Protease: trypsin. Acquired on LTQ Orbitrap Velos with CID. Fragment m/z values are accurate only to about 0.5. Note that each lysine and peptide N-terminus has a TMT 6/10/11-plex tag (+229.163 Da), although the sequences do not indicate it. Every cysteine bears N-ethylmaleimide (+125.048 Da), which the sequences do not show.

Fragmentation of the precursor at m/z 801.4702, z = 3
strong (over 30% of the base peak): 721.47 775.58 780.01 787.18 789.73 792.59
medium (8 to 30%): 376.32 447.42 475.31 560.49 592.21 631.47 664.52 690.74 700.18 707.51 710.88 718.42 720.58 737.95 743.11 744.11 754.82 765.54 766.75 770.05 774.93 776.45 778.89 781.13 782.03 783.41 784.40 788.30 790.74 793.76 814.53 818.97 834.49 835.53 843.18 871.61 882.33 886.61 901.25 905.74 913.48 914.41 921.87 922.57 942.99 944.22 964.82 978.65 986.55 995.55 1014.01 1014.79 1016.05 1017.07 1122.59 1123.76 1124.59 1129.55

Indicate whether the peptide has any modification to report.
No, none.

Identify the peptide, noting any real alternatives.
KVCIVGSGNWGSAIAK
Probability correct: 0.99

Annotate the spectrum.
376.32 y1+ +K; 447.42 y2+ +A; 560.49 y3+ +I; 631.47 y4+ +A; 718.42 y5+ +S; 775.58 y6+ +G; 664.52 b8++; 721.47 b9++ +N; 814.53 b10++ +W; 843.18 b11++ +G; 978.65 b14++ +SAI; 886.61 b12++ or a3+; 776.45 y6+ 13C

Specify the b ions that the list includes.
b8, b9, b10, b11 and b14.

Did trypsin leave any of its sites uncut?
The sequence shows 1: after K1.